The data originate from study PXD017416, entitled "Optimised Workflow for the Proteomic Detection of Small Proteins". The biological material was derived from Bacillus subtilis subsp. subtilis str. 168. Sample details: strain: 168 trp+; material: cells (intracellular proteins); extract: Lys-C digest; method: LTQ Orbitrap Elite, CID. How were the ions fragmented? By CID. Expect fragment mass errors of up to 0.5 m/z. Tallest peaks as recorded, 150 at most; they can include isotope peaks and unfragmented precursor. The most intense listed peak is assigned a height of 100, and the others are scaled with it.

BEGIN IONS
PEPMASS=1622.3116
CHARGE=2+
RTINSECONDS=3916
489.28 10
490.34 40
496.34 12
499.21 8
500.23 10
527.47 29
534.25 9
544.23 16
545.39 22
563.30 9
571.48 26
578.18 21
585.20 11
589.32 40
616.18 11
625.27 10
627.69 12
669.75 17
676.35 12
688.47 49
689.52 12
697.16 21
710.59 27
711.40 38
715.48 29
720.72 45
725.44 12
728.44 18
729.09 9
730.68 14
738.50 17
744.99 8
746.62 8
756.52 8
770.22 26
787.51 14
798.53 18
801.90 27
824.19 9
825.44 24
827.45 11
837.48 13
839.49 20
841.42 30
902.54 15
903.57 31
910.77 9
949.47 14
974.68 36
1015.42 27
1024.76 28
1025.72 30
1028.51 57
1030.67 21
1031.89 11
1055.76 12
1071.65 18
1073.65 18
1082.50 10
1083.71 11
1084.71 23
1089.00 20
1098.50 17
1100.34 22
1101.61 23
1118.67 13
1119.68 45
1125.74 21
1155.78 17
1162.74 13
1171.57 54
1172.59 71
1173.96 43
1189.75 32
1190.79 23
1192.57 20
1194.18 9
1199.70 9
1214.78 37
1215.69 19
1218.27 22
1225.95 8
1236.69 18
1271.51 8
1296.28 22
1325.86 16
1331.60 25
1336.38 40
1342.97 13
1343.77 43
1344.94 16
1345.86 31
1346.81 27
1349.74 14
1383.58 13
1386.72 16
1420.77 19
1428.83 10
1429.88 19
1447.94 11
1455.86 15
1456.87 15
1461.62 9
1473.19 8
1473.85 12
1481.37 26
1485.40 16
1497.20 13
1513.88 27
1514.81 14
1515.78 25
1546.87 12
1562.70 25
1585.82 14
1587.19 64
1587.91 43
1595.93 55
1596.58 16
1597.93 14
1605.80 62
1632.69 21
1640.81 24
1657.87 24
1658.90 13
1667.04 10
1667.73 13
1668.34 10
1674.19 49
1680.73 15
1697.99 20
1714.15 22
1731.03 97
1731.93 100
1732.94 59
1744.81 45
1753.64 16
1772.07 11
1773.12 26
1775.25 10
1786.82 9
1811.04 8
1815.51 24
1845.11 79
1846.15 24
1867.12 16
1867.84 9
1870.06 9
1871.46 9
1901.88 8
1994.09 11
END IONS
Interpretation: GLNTAVGDEGGFAPNLGSNEEALQTIVEAIEK (high)
Formula: C139H223N37O52
Error: +4.4 ppm
Explained intensity: 34%
Cleavages seen: 13 of 31
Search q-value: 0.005
Protein match: Enolase (eno, P37869)
Peaks accounted for: 1731.93 = y16 iso1; 1731.03 = y16; 1172.59 = b13-NH3; 1587.19 = y14; 1028.51 = y19 2+; 1171.57 = b13-H2O; 1674.19 = y15; 688.47 = y6; 1343.77 = y12; 589.32 = y5; 711.40 = b8-NH3; 1214.78 = y11; 1189.75 = b13; 1513.88 = b16; 710.59 = b8-H2O; 1640.81 = b18-NH3; 1657.87 = b18; 1101.61 = b12-NH3; 1190.79 = b13 iso1; 1030.67 = y9; 1125.74 = y10-H2O; 839.49 = b9-H2O; 1215.69 = y11 iso1; 728.44 = b8; 1344.94 = y12 iso1; 1325.86 = y12-H2O; 1456.87 = y13-NH3 iso1; 1455.86 = y13-NH3; 902.54 = y8; 1514.81 = b16 iso1; 1658.90 = b18 iso1; 1383.58 = b15-NH3; 1118.67 = b12; 689.52 = y6 iso1; 1772.07 = b19